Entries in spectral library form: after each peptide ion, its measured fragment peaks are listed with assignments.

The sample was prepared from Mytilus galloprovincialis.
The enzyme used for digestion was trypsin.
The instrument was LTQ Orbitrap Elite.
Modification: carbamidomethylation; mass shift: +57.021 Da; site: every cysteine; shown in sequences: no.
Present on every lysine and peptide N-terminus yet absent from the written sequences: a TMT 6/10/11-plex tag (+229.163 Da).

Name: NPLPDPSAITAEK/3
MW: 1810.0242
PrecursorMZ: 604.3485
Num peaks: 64
102.055 217 Imm-E
110.071 785
136.076 218
145.098 84
148.362 74
167.081 176
169.134 106
175.119 149
183.149 95
192.348 72
197.128 77
213.087 139
230.170 743 intact tag
240.251 73
253.242 686
255.261 999
259.274 839
265.108 73
310.213 132
343.253 93
344.213 300 b1
376.276 969 y1
379.162 80
473.329 690
489.359 225
505.319 336 y2
506.976 90
513.362 460
526.358 77 a3
554.350 818 b3
576.358 425 y3
587.370 98
588.430 99
611.315 91
626.370 189
650.418 151
667.359 90
677.404 553 y4
705.764 85
707.282 77
722.357 117
755.414 391
766.430 798 b5
783.768 112
790.487 118 y5
791.826 81
892.466 278
898.026 103
900.180 81
1014.673 103
1024.734 93
1098.613 149
1291.463 150
1301.279 125
1339.597 102
1367.272 114
1383.133 115
1392.379 96
1449.333 97
1661.788 146
1688.958 157
1784.111 136
1790.645 120
1795.157 131
Reliability: confident

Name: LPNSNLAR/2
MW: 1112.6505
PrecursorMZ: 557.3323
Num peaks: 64
110.071 127
112.087 31 Imm-R-17
136.075 46
158.092 43 y1-17
175.119 282 y1
175.156 48
186.153 30
188.160 91
212.103 62
229.129 50 y2-17
230.170 999 intact tag
253.242 675
255.247 29
257.255 619
259.261 33
259.275 906
299.134 66 internal PNS
301.206 35
315.259 301 a1
342.213 26 y3-17
343.255 266 b1
363.914 26
376.275 58
396.149 28
413.178 113 internal PNSN
474.324 33
498.267 46
516.613 27
526.260 80 internal PNSNL
554.351 148 b3
560.313 42 y5
561.973 32
597.298 59 internal PNSNLA
613.387 63 a4
623.368 67 b4-18
624.841 26
641.381 60 b4
643.497 28
657.331 30 y6-17
674.357 73 y6
694.349 30
727.428 43 a5
754.383 136 y7-17
755.427 339 b5
766.263 26
768.756 26
771.409 869 y7
788.519 28
808.943 28
810.817 29
840.506 32
852.324 27
864.786 30
868.511 33 b6
884.500 122
933.490 34
938.505 74
940.508 96
949.467 34
955.534 250
956.531 604
958.539 318
1023.158 49
1101.790 35
Reliability: confident